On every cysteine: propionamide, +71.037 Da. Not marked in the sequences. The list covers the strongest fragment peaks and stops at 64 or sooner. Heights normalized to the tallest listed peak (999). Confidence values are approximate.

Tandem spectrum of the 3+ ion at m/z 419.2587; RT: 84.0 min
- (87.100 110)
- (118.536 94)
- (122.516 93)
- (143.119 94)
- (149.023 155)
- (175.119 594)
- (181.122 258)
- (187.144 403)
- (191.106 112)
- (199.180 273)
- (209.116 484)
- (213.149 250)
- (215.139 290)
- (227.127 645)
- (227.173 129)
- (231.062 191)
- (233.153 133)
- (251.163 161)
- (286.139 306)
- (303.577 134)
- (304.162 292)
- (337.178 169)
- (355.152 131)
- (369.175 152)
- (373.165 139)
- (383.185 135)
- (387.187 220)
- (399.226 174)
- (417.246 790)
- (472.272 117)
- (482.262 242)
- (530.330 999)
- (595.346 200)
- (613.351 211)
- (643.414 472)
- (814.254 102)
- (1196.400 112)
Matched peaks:
530.330: y4
417.246: y3
175.119: y1
643.414: y5
187.144: a2
286.139: int(IDG)
304.162: y2
215.139: b2
199.180: int(IL-CO)
482.262: b5-H2O
387.187: b4
613.351: b6
595.346: b6-H2O
399.226: int(IDGI)
369.175: b4-H2O
227.173: int(IL)
Sequences that fit:
  TIDGILLLIER | high
Modifications: none
Precursor mass error: -0.4 ppm

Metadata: Derived from Bos taurus. The sample: strain: German Holstein; material: kidney cortex and medulla; medium: total mixed ration, 15% crude protein. Digestion of the proteins employed trypsin. The instrument used was Q Exactive HF.